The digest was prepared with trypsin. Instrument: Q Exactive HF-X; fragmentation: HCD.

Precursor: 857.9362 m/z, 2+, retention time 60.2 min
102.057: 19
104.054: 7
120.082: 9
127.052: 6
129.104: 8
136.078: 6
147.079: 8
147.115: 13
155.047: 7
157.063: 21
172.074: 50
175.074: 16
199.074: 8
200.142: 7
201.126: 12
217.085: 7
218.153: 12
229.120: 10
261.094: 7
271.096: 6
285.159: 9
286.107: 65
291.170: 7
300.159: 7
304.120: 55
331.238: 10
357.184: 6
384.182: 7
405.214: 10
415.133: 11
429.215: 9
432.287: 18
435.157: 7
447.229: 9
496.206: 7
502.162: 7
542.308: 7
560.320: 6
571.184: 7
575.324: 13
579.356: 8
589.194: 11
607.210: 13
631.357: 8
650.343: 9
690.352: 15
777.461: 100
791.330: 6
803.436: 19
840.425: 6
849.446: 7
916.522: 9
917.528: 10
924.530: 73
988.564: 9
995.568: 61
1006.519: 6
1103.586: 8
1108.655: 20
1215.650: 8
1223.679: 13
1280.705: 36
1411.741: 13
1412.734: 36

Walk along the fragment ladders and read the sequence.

The precursor at m/z 857.9362 with charge 2+ has a neutral mass of 1713.858 Da.

Reading from the C-terminal end, the y series starts at water plus a proton (19.018):
y1 147.115: +128.097 = K
y2 218.153: +71.038 = A
y3 331.238: +113.085 = L/I
y4 432.287: +101.049 = T
y5 579.356: +147.069 = F
y7 777.461: +198.105 = a gap that may be P + T (this step gives no order)
y8 924.530: +147.069 = F
y9 995.568: +71.038 = A
y10 1108.655: +113.087 = L/I
y11 1223.679: +115.024 = D
y12 1280.705: +57.026 = G
y13 1411.741: +131.036 = M
Step from the final y ion to the whole peptide (MH+): 303.12 = a gap that may be M(+15.99) + R (this step gives no order)

Start at 1.007 (a proton) and follow the b series from the N-terminus:
b2 175.074: +174.067 = possibly S + S
b3 304.120: +129.046 = E
b4 435.157: +131.037 = M
b6 607.210: +172.053 = a gap that may be D + G (this step gives no order)
b8 791.330: +184.120 = a gap that may be A + L/I (this step gives no order)

Partial sequence: (174.067 Da)EMGDLAF(198.105 Da)FTLAK. Each L may be isoleucine.

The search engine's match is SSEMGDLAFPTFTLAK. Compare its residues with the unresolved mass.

Gap 174.067 -> SS (174.064)
Gap 198.105 -> PT (198.100)
Its calculated mass is 1713.828 Da, and the precursor gives 1713.858.

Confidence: 99%
Identified fragments: 102.057 immonium E | 104.054 immonium M | 120.082 immonium F | 129.104 y1-18 | 147.079 a2 | 147.115 y1 | 157.063 b2-18 | 175.074 b2 | 199.074 int SE-18 | 200.142 y2-18 | 201.126 y2-17 | 217.085 int SE | 218.153 y2 | 229.120 int DL | 261.094 int EM | 286.107 b3-18 | 300.159 int DLA | 304.120 b3 | 331.238 y3 | 357.184 int GDLA | 432.287 y4 | 435.157 b4 | 447.229 int DLAF | 579.356 y5 | 589.194 b6-18 | 607.210 b6 | 631.357 int PTFTLA | 777.461 y7 | 791.330 b8 | 924.530 y8 | 995.568 y9 | 1108.655 y10 | 1223.679 y11 | 1280.705 y12 | 1411.741 y13